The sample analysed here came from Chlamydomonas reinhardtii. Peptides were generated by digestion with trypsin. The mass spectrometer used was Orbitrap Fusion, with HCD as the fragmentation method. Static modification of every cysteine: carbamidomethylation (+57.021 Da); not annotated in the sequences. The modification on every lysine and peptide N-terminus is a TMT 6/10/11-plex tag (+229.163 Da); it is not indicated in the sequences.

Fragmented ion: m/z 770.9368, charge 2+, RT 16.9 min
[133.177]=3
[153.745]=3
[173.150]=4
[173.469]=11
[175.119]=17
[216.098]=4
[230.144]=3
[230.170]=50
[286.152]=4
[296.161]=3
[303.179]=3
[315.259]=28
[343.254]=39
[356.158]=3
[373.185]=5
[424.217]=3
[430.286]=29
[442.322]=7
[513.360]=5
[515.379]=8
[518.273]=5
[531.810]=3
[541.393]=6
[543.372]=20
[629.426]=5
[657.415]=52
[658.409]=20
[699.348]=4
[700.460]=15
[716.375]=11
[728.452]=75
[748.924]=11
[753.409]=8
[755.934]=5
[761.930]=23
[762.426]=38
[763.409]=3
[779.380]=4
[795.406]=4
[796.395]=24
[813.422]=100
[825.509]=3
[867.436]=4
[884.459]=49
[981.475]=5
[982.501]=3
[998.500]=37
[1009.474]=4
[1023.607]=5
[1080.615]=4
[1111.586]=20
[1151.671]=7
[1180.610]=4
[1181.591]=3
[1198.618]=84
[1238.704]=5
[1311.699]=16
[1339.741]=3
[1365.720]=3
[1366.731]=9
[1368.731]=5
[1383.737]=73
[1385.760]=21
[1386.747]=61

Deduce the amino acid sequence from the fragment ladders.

Precursor at m/z 770.9368 and 2+, hence neutral mass 1539.859 Da.

y ladder, starting at 19.018 for water plus a proton, read from the C-terminus:
y1 175.119: +156.101 = R
y2 303.179: +128.060 = Q
y? 518.273: +215.094 = perhaps N + T, or Q + S (order unknown)
y? 716.375: +198.102 = perhaps P + T (order unknown)
y? 813.422: +97.047 = P
y? 884.459: +71.037 = A
y? 998.500: +114.041 = N
y? 1111.586: +113.086 = L/I
y? 1198.618: +87.032 = S
Last y -> MH+ (whole peptide): 342.25 = L/I with the terminal +229.16

b ions in order from the N-terminus, measured from a proton (1.007):
b1 343.254: +342.247 = L/I with the terminal +229.16
b2 430.286: +87.032 = S
b3 543.372: +113.086 = L/I
b4 657.415: +114.043 = N
b5 728.452: +71.037 = A
b6 825.509: +97.057 = P
b8 1023.607: +198.098 = perhaps P + T (order unknown)
b9 1080.615: +57.008 = G
b10 1151.671: +71.056 = A
b11 1238.704: +87.033 = S
Mass difference, last b ion to MH+ minus H2O: 284.15 = perhaps Q + R (order unknown)

Reading, N- to C-terminus: LSLNAP[198.098 Da]GASQR (unresolved stretches are given as masses). Mass does not tell L from I, so L stands for either.

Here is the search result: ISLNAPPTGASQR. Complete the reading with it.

PT accounts for the 198.098 gap (calc. 198.100).
Calculated mass 1539.857 Da; observed 1539.859 Da.

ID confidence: near certain, 99%
Annotation:
m/z 175.119: y1
m/z 216.098: internal SQ
m/z 230.170: whole tag
m/z 286.152: y2-NH3
m/z 296.161: internal PPT
m/z 303.179: y2
m/z 315.259: a1
m/z 343.254: b1
m/z 373.185: y3-NH3
m/z 424.217: internal PPTGA
m/z 430.286: b2
m/z 515.379: a3
m/z 518.273: y5
m/z 543.372: b3
m/z 657.415: b4
m/z 699.348: y7-NH3
m/z 700.460: a5
m/z 716.375: y7
m/z 728.452: b5
m/z 761.930: precursor-H2O++
m/z 762.426: precursor-NH3++
m/z 795.406: y8-H2O
m/z 796.395: y8-NH3
m/z 813.422: y8
m/z 825.509: b6
m/z 867.436: y9-NH3
m/z 884.459: y9
m/z 981.475: y10-NH3
m/z 998.500: y10
m/z 1023.607: b8
m/z 1080.615: b9
m/z 1111.586: y11
m/z 1151.671: b10
m/z 1180.610: y12-H2O
m/z 1181.591: y12-NH3
m/z 1198.618: y12
m/z 1238.704: b11